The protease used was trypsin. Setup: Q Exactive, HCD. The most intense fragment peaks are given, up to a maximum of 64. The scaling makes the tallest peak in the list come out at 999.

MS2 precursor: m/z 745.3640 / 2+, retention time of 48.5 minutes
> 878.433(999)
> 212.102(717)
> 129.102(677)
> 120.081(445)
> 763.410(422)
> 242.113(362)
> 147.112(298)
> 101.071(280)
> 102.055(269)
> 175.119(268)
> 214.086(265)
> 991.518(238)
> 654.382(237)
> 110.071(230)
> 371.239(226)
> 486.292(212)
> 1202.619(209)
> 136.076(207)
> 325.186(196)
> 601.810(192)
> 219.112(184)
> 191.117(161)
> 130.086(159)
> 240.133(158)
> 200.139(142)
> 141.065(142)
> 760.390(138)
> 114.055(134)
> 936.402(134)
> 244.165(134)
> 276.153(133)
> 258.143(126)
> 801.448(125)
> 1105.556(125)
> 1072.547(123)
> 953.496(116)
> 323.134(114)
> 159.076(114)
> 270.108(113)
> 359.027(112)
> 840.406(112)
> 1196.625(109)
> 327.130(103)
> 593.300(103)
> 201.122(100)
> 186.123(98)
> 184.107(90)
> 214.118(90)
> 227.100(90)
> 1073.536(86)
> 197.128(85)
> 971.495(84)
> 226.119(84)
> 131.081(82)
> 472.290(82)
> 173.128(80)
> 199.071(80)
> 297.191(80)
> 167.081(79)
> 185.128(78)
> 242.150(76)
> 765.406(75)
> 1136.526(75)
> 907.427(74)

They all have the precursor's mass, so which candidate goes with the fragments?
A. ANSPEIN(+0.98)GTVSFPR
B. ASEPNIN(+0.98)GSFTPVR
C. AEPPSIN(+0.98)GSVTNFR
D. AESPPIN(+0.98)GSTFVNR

B: ASEPNIN(+0.98)GSFTPVR.

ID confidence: 0.90
Peak labels:
mz,ion
878.433,y8
120.081,immonium F
763.410,y7
102.055,immonium E
175.119,y1
991.518,y9
371.239,y3
1202.619,y11
325.186,internal PNI
601.810,y11(2+)
141.065,b2-18
1105.556,y10
159.076,b2
270.108,b3-18
593.300,y11-17(2+)
131.081,a2
472.290,y4